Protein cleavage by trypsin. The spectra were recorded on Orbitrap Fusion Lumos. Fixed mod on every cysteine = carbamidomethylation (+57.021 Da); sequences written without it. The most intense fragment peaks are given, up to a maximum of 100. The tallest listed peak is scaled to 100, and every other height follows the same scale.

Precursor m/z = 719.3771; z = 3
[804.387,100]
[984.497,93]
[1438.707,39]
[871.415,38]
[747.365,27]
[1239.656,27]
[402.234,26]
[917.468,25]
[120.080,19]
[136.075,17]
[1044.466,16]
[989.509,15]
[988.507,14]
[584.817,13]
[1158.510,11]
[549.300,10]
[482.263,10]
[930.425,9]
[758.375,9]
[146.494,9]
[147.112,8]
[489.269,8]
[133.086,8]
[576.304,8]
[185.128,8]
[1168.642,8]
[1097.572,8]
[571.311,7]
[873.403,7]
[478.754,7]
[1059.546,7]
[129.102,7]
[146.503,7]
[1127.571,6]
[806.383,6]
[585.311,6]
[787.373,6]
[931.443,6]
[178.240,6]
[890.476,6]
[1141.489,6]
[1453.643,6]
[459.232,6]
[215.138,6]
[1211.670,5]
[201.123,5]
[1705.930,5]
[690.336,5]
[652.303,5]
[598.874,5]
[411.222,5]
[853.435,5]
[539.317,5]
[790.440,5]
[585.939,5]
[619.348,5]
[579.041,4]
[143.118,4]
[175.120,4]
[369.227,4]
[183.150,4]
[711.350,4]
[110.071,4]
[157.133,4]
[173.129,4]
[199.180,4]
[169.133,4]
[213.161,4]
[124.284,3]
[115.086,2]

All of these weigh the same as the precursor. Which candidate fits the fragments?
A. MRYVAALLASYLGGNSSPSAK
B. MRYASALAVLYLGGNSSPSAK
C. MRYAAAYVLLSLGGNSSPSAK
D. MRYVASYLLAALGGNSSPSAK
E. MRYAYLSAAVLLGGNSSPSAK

Chosen: D (MRYVASYLLAALGGNSSPSAK). Matched b and y ions stand at 11 for A, 12 for B, 11 for C, 18 for D and 11 for E.

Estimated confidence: secure, 99%
Fragment ions: 129.102 = y1-H2O | 136.075 = Imm-Y | 147.112 = y1 | 157.133 = internal LA-CO | 185.128 = internal LA | 201.123 = y2-NH3 | 402.234 = y4 | 459.232 = y10++ | 489.269 = y5 | 549.300 = b9++ | 576.304 = y6 | 584.817 = b10++ | 690.336 = y7 | 747.365 = y8 | 787.373 = y9-NH3 | 804.387 = y9 | 871.415 = b7 | 917.468 = y10 | 984.497 = b8 | 988.507 = y11 | 989.509 = y11 iso1 | 1059.546 = y12 | 1097.572 = b9 | 1211.670 = a11 | 1239.656 = b11 | 1705.930 = y18